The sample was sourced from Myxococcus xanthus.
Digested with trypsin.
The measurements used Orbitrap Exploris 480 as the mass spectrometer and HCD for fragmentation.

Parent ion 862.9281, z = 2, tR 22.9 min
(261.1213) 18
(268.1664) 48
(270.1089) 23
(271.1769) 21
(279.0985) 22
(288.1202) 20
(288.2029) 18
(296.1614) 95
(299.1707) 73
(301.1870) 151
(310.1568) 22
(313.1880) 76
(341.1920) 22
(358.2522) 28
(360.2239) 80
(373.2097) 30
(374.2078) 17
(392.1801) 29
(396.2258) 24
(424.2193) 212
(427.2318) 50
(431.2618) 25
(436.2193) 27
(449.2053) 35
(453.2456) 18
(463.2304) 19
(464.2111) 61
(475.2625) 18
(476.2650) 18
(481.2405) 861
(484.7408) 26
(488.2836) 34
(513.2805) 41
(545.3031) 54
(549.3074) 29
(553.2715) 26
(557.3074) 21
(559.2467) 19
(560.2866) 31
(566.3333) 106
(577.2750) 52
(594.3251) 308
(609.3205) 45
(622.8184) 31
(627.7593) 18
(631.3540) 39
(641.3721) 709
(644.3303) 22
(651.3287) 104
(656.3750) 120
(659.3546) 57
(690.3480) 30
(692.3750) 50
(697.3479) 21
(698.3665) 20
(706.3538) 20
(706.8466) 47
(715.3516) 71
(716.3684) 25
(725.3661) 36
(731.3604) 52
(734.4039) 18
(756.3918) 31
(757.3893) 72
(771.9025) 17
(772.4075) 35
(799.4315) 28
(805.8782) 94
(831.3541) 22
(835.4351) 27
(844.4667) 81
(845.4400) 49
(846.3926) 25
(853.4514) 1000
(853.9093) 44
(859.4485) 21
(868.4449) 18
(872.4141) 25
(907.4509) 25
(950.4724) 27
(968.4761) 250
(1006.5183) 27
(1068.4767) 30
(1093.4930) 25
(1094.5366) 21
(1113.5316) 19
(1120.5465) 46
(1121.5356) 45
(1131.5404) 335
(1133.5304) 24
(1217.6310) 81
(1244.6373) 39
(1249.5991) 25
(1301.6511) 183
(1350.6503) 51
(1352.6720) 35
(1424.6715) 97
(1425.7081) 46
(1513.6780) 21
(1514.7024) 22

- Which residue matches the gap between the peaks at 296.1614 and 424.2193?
  A difference of 128.0579 is observed; it matches glutamine (Q), residue mass 128.0586.

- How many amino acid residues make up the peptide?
  It has 16 residues.

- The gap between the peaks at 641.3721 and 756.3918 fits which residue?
  A gap of 115.0197 fits aspartate (D), residue mass 115.0269.

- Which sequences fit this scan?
  - [-17.0265]-QALQGLYDPDPSRPGK (prob. 90%)

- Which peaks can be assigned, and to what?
  301.1870,y3
641.3721,y6
756.3918,y7
853.4514,y8
427.2318,y8++
968.4761,y9
484.7408,y9++
1131.5404,y10
1244.6373,y11
622.8184,y11++
1301.6511,y12
651.3287,y12++
715.3516,y13++
771.9025,y14++
296.1614,b3
424.2193,b4
481.2405,b5
594.3251,b6
757.3893,b7
872.4141,b8
1424.6715,b13
835.4351,y8-H2O
950.4724,y9-H2O
1113.5316,y10-H2O
706.3538,y13-H2O++
706.8466,y13-NH3++
463.2304,b5-H2O
464.2111,b5-NH3
268.1664,a3
396.2258,a4
453.2456,a5
566.3333,a6
279.0985,internal YD
299.1707,internal LQG
313.1880,internal ALQ
341.1920,internal PSR
392.1801,internal LYD
449.2053,internal GLYD
553.2715,internal PDPSR

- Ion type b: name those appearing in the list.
  b3, b4, b5, b6, b7, b8 and b13.

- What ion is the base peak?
  The signal at m/z 853.4514 is annotated y8: the last 8 residues (PDPSRPGK), charge 1+.